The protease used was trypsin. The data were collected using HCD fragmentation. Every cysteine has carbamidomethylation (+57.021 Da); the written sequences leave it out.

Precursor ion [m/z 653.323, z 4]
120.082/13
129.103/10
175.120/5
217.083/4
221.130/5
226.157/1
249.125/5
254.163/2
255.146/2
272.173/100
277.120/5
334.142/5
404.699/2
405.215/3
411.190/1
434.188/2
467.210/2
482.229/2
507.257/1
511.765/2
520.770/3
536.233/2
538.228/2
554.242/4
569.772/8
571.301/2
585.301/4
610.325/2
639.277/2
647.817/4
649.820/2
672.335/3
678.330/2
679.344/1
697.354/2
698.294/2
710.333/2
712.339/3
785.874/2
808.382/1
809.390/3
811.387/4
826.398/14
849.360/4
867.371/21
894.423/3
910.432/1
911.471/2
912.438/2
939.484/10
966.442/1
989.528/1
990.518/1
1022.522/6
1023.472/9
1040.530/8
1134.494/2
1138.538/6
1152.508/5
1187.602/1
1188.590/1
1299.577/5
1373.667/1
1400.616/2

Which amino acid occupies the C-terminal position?
Residue: arginine (R).

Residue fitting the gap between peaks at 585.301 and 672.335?
The residue matching the gap of 87.034 is serine (S), residue mass 87.032.

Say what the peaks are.
y1+ = 175.120, y2+ = 272.173, y5+ = 585.301, y6+ = 672.335, y7+ = 809.390, y10+ = 1138.538, y10++ = 569.772, y12++ = 647.817, y13++ = 712.339, y14++ = 785.874, b2+ = 226.157, b6+ = 610.325, b7+ = 697.354, b8+ = 826.398, b9+ = 939.484, b10+ = 1040.530, b10++ = 520.770, b11+ = 1187.602, b13+ = 1373.667, y2-H2O+ = 254.163, y2-NH3+ = 255.146, y9-H2O+ = 1023.472, b7-H2O+ = 679.344, b8-H2O+ = 808.382, b8-H2O++ = 404.699, b10-H2O+ = 1022.522, b10-H2O++ = 511.765, b12-H2O++ = 649.820, b13-H2O++ = 678.330, SE internal = 217.083, TF-CO internal = 221.130, TF internal = 249.125, FE internal = 277.120, FEG internal = 334.142, PPSE internal = 411.190, PMTH internal = 467.210, PPSEA internal = 482.229, PMTHS internal = 554.242, imm. F = 120.082

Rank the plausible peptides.
1. KPPSEASELTFEGVPMTHSPTDPR (0.99)

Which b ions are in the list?
b2, b6, b7, b8, b9, b10, b11 and b13.

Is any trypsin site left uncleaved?
There are none.

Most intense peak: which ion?
m/z 272.173 is due to y2+, that is, the last 2 residues (PR), charge 1+.

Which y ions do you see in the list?
y1, y2, y5, y6, y7, y10, y12, y13 and y14.